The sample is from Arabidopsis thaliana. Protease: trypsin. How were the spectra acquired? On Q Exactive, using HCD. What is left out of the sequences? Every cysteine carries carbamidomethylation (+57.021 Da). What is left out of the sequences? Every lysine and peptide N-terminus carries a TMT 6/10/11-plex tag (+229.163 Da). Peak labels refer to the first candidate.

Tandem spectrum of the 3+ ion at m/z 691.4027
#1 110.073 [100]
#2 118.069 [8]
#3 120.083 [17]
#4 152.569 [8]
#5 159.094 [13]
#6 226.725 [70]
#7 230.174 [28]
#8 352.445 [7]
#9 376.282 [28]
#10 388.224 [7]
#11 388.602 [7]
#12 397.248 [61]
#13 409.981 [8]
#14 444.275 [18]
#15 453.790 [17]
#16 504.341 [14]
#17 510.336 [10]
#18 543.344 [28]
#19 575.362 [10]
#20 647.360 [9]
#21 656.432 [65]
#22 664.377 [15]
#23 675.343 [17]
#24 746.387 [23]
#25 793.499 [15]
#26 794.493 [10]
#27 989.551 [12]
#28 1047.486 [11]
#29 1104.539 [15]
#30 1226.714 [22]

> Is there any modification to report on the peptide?
The answer is yes: oxidation on M9.

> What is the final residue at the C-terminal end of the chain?
K (lysine).

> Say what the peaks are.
{"immonium H": 110.073, "b4": 656.432, "b5(2+)": 397.248, "intact tag": 230.174, "y1": 376.282, "b3": 543.344, "b2": 444.275, "b6(2+)": 453.790, "y3": 664.377, "b5": 793.499, "y2": 504.341, "y6-CH4SO": 989.551, "b5 iso1": 794.493, "b7(2+)": 510.336, "y3-NH3": 647.360}

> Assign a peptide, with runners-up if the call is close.
VDVIHILEM[Oxidation]LCQK
Confidence in the match: firm, 99%

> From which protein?
Probable galactinol--sucrose galactosyltransferase 5 (RFS5, Q9FND9), residues 412 to 424 (other genes whose proteins hold it: 3).